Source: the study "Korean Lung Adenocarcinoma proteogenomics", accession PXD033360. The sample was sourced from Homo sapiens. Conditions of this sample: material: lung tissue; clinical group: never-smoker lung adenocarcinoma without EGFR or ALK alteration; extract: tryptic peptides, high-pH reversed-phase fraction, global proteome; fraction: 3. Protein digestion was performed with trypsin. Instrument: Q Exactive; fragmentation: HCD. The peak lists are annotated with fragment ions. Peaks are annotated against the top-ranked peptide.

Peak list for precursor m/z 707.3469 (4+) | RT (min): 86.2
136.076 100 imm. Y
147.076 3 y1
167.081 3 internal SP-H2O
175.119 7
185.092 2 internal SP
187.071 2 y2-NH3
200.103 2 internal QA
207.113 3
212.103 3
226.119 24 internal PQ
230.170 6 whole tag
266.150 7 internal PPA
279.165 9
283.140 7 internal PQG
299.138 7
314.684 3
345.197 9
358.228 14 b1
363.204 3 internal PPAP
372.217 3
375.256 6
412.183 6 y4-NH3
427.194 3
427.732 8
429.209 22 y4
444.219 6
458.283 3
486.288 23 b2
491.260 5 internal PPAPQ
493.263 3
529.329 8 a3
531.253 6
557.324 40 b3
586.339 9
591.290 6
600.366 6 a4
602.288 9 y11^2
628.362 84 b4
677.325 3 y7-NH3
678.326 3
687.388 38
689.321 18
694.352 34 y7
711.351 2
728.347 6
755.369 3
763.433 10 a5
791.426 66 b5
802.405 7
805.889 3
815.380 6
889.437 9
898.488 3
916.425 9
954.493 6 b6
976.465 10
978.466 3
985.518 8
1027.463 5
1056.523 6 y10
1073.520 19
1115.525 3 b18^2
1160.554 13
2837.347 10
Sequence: [TMT6plex]-QQAAYYAQTSPQGM[Oxidation]PQHPPAPQGQ
Probability: 90%
Modified residues: a TMT 6/10/11-plex tag on the N-terminus and oxidation on M14; Elemental formula: C120[13C]4H185N34[15N]O39S; Mass error: +6.7 ppm; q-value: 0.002; From protein: Far upstream element-binding protein 1 (FUBP1, Q96AE4); Residues: 621-644; Species: Homo sapiens; Neutral mass: 2825.358 Da